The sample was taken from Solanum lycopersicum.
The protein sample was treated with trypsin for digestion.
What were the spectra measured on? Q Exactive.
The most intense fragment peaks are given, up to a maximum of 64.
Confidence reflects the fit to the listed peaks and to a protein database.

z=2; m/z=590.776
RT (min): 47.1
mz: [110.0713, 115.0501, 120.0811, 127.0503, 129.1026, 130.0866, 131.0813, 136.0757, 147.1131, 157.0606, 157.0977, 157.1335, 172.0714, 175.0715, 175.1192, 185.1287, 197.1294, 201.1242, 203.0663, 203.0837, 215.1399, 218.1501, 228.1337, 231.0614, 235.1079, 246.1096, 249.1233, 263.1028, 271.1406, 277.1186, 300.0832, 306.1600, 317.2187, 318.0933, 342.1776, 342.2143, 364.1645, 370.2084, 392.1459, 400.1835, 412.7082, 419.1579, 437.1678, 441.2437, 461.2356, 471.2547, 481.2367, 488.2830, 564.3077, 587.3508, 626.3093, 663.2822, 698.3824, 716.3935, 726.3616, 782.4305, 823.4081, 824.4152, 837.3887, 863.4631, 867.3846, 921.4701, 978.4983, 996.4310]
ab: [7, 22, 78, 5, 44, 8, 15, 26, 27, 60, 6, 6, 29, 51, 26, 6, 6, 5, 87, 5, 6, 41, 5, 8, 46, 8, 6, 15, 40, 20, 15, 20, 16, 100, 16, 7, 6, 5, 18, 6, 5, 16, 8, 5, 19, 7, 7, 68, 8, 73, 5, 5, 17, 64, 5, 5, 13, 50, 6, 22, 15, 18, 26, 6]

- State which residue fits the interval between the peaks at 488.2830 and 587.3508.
  The gap is 99.0678, which matches valine (V), residue mass 99.0684.

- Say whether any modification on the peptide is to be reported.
  No reportable modification.

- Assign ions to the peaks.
  immonium F = 120.08 | y1-H2O = 129.10 | y1-NH3 = 130.09 | y1 = 147.11 | VG internal = 157.10 | GN internal = 172.07 | a2 = 175.07 | y2-NH3 = 201.12 | b2 = 203.07 | y2 = 218.15 | DD internal = 231.06 | DF-CO internal = 235.11 | FE-CO internal = 249.12 | DF internal = 263.10 | VGN internal = 271.14 | FE internal = 277.12 | b3-H2O = 300.08 | y3 = 317.22 | b3 = 318.09 | GNVA internal = 342.18 | VGNV internal = 370.21 | DFE internal = 392.15 | EVGN internal = 400.18 | y5-NH3 = 471.25 | y9-NH3++ = 481.24 | y5 = 488.28 | y6 = 587.35 | y7-H2O = 698.38 | y7 = 716.39 | y8 = 863.46 | y9 = 978.50

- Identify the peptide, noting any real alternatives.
    SDDFEVGNVAK: secure

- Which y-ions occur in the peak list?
  y1, y2, y3, y5, y6, y7, y8 and y9.

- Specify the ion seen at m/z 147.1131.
  The peak at m/z 147.1131 is the ion y1, which here means the last residue (K), charge 1+.